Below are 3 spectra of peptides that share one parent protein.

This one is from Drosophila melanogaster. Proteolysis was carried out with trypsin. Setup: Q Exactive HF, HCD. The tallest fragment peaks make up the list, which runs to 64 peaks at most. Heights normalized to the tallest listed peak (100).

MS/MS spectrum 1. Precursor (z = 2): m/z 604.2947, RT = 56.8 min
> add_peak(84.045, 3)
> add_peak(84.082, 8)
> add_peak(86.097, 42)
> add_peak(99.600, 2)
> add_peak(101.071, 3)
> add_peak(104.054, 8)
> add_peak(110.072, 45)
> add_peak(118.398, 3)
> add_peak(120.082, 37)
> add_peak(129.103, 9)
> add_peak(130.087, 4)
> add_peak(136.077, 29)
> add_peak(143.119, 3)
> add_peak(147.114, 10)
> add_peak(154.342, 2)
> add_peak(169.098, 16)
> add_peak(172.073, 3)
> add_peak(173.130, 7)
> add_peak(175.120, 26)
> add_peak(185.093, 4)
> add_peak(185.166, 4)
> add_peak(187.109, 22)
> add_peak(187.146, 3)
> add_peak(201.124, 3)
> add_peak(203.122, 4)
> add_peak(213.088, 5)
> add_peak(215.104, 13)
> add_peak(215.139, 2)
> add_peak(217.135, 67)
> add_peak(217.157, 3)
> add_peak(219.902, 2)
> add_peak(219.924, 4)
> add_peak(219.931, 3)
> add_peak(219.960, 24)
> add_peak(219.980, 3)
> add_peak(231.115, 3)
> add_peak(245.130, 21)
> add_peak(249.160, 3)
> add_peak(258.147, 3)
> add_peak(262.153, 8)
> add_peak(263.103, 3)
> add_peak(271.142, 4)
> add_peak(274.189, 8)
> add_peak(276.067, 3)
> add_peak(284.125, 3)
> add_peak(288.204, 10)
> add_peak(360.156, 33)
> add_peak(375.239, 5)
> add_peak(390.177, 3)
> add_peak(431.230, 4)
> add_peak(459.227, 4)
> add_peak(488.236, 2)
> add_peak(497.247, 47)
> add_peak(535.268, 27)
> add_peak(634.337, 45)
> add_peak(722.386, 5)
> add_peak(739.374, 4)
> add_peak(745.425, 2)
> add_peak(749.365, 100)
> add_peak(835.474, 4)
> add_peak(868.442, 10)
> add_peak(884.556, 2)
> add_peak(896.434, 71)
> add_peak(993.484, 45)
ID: VDPFDVC(+57.02)LSR - 99%
Assigned peaks: imm(L/I) 86.10; imm(F) 120.08; internal-LS-CO 173.13; y1 175.12; internal-DP-CO 185.09; a2 187.11; internal-LS 201.12; internal-DP 213.09; b2 215.10; internal-PF-CO 217.14; internal-PF 245.13; y2 262.15; internal-FD 263.10; internal-DPF 360.16; y3 375.24; a4 431.23; b4 459.23; y8 2+ 497.25; y4 535.27; y5 634.34; y6 749.37; y7 896.43; y8 993.48

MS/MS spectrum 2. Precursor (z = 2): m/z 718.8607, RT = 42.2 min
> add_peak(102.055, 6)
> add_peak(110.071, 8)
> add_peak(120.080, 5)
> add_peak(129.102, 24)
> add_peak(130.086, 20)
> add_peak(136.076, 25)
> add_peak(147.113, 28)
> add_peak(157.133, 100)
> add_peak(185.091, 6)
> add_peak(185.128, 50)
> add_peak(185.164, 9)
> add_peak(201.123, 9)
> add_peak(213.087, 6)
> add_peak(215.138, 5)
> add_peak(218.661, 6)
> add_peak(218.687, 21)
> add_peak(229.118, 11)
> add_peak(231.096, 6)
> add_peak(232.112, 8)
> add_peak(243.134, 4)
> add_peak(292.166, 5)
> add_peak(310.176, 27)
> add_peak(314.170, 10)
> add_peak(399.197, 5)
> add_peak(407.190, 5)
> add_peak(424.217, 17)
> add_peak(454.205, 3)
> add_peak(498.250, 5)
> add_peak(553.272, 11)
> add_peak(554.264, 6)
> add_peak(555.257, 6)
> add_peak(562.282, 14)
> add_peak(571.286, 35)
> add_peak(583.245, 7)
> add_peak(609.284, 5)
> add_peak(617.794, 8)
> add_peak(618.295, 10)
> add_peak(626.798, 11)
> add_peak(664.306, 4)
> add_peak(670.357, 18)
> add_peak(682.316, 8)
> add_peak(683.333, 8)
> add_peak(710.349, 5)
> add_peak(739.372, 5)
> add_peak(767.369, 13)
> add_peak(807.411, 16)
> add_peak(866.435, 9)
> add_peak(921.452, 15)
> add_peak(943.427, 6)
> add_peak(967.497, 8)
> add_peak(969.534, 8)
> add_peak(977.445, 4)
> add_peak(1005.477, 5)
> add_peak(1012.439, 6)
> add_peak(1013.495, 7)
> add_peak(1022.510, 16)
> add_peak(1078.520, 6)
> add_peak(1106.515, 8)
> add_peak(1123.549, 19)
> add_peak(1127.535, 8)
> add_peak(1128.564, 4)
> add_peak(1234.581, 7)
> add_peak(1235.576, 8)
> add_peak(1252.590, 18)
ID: ALETTNHVFNYK - 99%
Assigned peaks: imm(E) 102.06; imm(H) 110.07; imm(F) 120.08; y1-H2O 129.10; y1-NH3 130.09; imm(Y) 136.08; y1 147.11; a2 157.13; b2 185.13; internal-ET-H2O 213.09; internal-LE-CO 215.14; internal-ET 231.10; internal-LE 243.13; y2-H2O 292.17; y2 310.18; b3 314.17; y3-NH3 407.19; y3 424.22; internal-TTNH 454.21; b5-H2O 498.25; y9-H2O 2+ 553.27; y4-NH3 554.26; y9 2+ 562.28; y4 571.29; y10-H2O 2+ 617.79; y10-NH3 2+ 618.30; y10 2+ 626.80; y5 670.36; y11 2+ 683.33; prec-NH3 2+ 710.35; a7 739.37; b7 767.37; y6 807.41; b8 866.44; y7 921.45; y8-NH3 1005.48; b9 1013.50; y8 1022.51; y9-NH3 1106.52; y9 1123.55; b10 1127.54; y10-H2O 1234.58; y10-NH3 1235.58; y10 1252.59

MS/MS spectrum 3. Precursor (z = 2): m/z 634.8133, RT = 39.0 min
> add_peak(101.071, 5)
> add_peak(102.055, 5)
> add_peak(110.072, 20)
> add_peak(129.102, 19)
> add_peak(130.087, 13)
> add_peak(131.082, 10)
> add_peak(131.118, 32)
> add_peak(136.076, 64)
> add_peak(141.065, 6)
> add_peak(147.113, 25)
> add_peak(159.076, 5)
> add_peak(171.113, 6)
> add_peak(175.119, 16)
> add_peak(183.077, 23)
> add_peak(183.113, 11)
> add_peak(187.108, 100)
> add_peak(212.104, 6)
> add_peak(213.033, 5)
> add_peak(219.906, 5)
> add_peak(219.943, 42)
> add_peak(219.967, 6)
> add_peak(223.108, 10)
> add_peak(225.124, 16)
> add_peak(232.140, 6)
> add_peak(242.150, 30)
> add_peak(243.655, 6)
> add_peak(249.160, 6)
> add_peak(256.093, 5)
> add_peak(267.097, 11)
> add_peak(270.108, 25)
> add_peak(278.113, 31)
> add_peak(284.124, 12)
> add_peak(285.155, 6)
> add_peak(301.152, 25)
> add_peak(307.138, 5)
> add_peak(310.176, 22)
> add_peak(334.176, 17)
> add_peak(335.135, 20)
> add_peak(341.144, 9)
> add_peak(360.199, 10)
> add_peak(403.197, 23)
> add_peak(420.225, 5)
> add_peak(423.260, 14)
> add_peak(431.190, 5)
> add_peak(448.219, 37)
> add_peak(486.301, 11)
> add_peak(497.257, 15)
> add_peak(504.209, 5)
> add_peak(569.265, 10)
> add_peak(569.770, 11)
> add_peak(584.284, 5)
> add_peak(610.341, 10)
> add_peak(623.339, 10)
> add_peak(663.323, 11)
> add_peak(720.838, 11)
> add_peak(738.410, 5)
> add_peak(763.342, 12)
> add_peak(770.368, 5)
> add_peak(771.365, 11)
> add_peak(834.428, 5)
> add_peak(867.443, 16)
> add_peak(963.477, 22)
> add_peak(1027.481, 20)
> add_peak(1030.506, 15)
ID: IQEQM(+15.99)AEIYK - 99%
Assigned peaks: imm(Q) 101.07; imm(E) 102.06; y1-H2O 129.10; y1-NH3 130.09; imm(Y) 136.08; y1 147.11; b2-NH3 225.12; b2 242.15; y2 310.18; y3 423.26; y9-H2O 2+ 569.27; y9-H2O 2+ isotope 569.77; y5 623.34; y6 770.37; y8-CH4SO 963.48; y8 1027.48

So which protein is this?
Bleomycin hydrolase (Dmel\CG1440, X2JEJ0).

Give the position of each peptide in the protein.
VDPFDVCLSR (131-140), ALETTNHVFNYK (142-153), IQEQMAEIYK (306-315).

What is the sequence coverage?
Coverage 6% (32/551 residues).